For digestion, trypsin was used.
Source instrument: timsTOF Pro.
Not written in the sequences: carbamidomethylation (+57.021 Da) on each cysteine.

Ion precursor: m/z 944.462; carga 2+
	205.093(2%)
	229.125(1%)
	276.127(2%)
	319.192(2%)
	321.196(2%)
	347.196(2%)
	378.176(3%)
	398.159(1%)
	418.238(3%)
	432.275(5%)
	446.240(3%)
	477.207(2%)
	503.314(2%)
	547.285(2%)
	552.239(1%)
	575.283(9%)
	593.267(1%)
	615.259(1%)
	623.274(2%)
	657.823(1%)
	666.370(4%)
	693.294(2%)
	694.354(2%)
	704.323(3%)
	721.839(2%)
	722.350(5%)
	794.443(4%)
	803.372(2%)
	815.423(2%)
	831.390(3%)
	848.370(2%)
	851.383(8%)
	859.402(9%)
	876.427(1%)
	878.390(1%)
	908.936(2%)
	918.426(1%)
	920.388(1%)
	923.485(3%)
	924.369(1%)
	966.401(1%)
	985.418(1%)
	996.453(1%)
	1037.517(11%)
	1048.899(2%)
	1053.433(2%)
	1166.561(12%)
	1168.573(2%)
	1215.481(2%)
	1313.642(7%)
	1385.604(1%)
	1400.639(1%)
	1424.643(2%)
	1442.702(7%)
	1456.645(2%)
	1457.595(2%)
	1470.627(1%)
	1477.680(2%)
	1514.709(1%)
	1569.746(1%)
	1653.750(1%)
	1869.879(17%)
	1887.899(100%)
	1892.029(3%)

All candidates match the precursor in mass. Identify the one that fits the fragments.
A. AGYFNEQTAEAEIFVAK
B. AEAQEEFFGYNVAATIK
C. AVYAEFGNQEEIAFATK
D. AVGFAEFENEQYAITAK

D = AVGFAEFENEQYAITAK.

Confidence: high, 99%
Fragment matches:
319.192 y3
432.275 y4
446.240 b5
503.314 y5
547.285 a6
575.283 b6
666.370 y6
694.354 a7
721.839 y12++
722.350 b7
794.443 y7
851.383 b8
859.402 y15++
908.936 y16++
923.485 y8
1037.517 y9
1166.561 y10
1313.642 y11
1385.604 b12
1424.643 y12-H2O
1442.702 y12
1456.645 b13
1569.746 b14
1653.750 b15-NH3
1887.899 parent